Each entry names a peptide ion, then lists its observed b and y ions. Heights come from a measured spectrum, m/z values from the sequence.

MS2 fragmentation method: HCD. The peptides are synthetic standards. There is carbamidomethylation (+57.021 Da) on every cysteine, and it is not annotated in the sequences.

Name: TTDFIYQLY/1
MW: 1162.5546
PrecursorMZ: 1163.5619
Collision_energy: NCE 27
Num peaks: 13
182.0812 10 y1
203.1026 2 b2
295.1652 11 y2
318.1296 22 b3
423.2238 19 y3
465.1980 88 b4
578.2820 100 b5
586.2871 36 y4
699.3712 5 y5
741.3454 49 b6
846.4396 3 y6
869.4039 64 b7
982.4880 70 b8

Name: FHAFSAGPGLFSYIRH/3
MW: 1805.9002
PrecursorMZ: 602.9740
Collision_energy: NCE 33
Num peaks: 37
156.0768 51 y1
285.1346 66 b2
294.6663 4 y4²⁺
312.1779 13 y2
338.1823 7 y5²⁺
356.1717 31 b3
359.6690 2 b7²⁺
408.1954 4 b8²⁺
411.7165 16 y6²⁺
425.2619 22 y3
436.7061 18 b9²⁺
468.2585 4 y7²⁺
493.2481 4 b10²⁺
496.7693 1 y8²⁺
503.2401 9 b4
545.2957 18 y9²⁺
573.8063 9 y10²⁺
588.3253 34 y4
590.2722 5 b5
609.3250 6 y11²⁺
652.8409 5 y12²⁺
661.3093 11 b6
675.3573 100 y5
718.3307 39 b7
726.3751 3 y13²⁺
761.8937 4 y14²⁺
822.4257 75 y6
826.4226 2 b15²⁺
830.4232 1 y15²⁺
872.4050 47 b9
935.5098 10 y7
985.4890 13 b10
992.5312 18 y8
1089.5840 10 y9
1146.6055 6 y10
1217.6426 2 y11
1304.6746 2 y12

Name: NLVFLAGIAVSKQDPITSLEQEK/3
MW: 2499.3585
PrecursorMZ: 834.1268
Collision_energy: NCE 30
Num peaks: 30
147.1128 3 y1
228.1343 55 b2
276.1554 3 y2
327.2027 56 b3
404.2140 3 y3
474.2711 9 b4
522.7822 3 y9²⁺
533.2566 8 y4
587.3552 3 b5
646.3406 4 y5
658.3923 3 b6
708.3724 6 y12²⁺
733.3727 12 y6
751.8885 9 y13²⁺
801.4227 7 y14²⁺
834.4203 100 y7
836.9412 16 y15²⁺
893.4833 4 y16²⁺
921.9940 38 y17²⁺
957.5126 33 y18²⁺
1014.0546 24 y19²⁺
1044.5571 44 y9
1087.5887 53 y20²⁺
1137.1230 31 y21²⁺
1159.5841 16 y10
1287.6427 11 y11
1415.7377 2 y12
1456.8158 2 b14
1502.7697 13 y13
1601.8381 3 y14

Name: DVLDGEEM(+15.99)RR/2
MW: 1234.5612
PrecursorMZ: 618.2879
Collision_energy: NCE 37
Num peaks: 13
175.1190 58 y1
215.1026 90 b2
328.1867 10 b3
331.2201 10 y2
397.1847 100 y6²⁺
443.2137 6 b4
454.6982 6 y7²⁺
478.2555 3 y3
500.2351 6 b5
511.2402 13 y8²⁺
560.7744 23 y9²⁺
629.2777 3 b6
793.3621 3 y6

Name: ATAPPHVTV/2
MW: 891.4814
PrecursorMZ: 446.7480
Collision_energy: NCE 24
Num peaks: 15
118.0863 3 y1
173.0921 33 b2
219.1339 6 y2
244.1292 2 b3
325.1870 27 y6²⁺
360.7056 36 y7²⁺
388.2085 1 b8²⁺
411.2294 6 y8²⁺
455.2613 3 y4
552.3140 16 y5
649.3668 100 y6
674.3621 2 b7
720.4039 53 y7
775.4097 2 b8
821.4516 2 y8

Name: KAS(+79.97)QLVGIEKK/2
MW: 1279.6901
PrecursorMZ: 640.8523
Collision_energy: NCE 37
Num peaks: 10
147.1128 100 y1
200.1394 86 b2
275.2078 100 y2
404.2504 32 y3
574.3559 68 y5
608.2803 14 b5
673.4243 50 y6
764.3702 11 b7
786.5084 25 y7
914.5670 21 y8

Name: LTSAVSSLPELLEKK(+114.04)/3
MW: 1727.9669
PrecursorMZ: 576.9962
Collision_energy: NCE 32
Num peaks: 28
131.0815 2 y1²⁺
215.1390 22 b2
261.1557 13 y1
302.1711 1 b3
316.1923 1 y4²⁺
372.7343 2 y5²⁺
373.2082 6 b4
389.2507 25 y2
437.2556 1 y6²⁺
472.2766 7 b5
485.7820 80 y7²⁺
518.2933 27 y3
542.3240 6 y8²⁺
559.3086 1 b6
631.3774 37 y4
646.3406 5 b7
678.8903 2 y11²⁺
744.4614 33 y5
757.9249 1 y13²⁺
759.4247 4 b8
808.4487 1 y14²⁺
873.5040 17 y6
970.5568 100 y7
985.5201 2 b10
1083.6409 5 y8
1170.6729 6 y9
1257.7048 9 y10
1356.7733 1 y11